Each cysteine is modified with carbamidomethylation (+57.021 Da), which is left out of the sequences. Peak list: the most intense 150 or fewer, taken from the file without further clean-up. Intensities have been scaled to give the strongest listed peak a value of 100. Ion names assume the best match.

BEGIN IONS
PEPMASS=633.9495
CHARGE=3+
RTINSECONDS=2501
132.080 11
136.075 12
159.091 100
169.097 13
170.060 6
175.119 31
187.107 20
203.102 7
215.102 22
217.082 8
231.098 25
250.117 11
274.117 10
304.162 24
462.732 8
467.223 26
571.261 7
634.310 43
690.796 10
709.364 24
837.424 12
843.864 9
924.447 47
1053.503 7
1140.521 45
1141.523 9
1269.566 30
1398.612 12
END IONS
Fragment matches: imm Y 136.08, imm W 159.09, y1+ 175.12, a2+ 187.11, TE-CO internal 203.10, b2+ 215.10, ES internal 217.08, TE internal 231.10, y2+ 304.16, y6++ 462.73, y3+ 467.22, y10-H2O++ 690.80, y4+ 709.36, y5+ 837.42, y6+ 924.45, y7+ 1053.50, y8+ 1140.52, y8+ 13C 1141.52, y9+ 1269.57, y10+ 1398.61
Putative IDs:
#1 VDWTEESESQK[GG]YER (0.99)
Modified residues: a diglycine remnant of ubiquitin on K11; Calculated monoisotopic mass: 1898.8282 Da; Error: -0.8 ppm; Cleavages seen: 11 of 13; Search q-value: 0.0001; Protein: BLOC-2 complex member HPS3 (Hps3, Q91VB4); Location: 589-602; Protein's organism: Mus musculus; Order not shown by the fragments: V1-D2, W3-T4

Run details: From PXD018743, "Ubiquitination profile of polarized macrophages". The sample comes from Mus musculus. The protease used was trypsin. The mass spectrometer used was Q Exactive, with HCD as the fragmentation method.